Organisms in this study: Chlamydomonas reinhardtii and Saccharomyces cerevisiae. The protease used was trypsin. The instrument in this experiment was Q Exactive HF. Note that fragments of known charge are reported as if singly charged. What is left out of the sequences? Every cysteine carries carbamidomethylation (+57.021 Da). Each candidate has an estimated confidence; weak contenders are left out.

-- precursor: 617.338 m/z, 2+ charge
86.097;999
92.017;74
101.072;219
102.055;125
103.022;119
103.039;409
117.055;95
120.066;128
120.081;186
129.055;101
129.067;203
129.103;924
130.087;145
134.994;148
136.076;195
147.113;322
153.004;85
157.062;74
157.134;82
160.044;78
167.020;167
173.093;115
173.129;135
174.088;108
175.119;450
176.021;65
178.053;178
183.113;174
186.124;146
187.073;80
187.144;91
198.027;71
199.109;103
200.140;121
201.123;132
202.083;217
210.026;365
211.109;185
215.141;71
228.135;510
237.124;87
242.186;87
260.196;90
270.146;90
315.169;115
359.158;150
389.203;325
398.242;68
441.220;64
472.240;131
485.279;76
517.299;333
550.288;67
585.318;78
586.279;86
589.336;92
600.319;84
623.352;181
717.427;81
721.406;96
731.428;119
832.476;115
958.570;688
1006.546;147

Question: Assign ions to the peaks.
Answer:
y1	120.066
y4	389.203
y5	517.299
y7	731.428
y8	832.476
y10	1006.546
b2	228.135
b3	315.169
y1-H2O	102.055
y2-H2O	173.093
b2-NH3	211.109
b6-H2O	586.279
a2	200.140
int. PTA	270.146
int. KPTA	398.242
imm(L/I)	86.097

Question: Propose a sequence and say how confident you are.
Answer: INSSTTIKPTAT (99%)

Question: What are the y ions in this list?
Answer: y1, y4, y5, y7, y8 and y10.

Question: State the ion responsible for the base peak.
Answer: m/z 86.097: imm(L/I), the immonium ion of leucine or isoleucine.

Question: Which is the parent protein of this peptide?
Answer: Histidine--tRNA ligase, mitochondrial (HTS1, P07263, Saccharomyces cerevisiae), residues 415 to 426.

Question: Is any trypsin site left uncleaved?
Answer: Missed cleavages: none.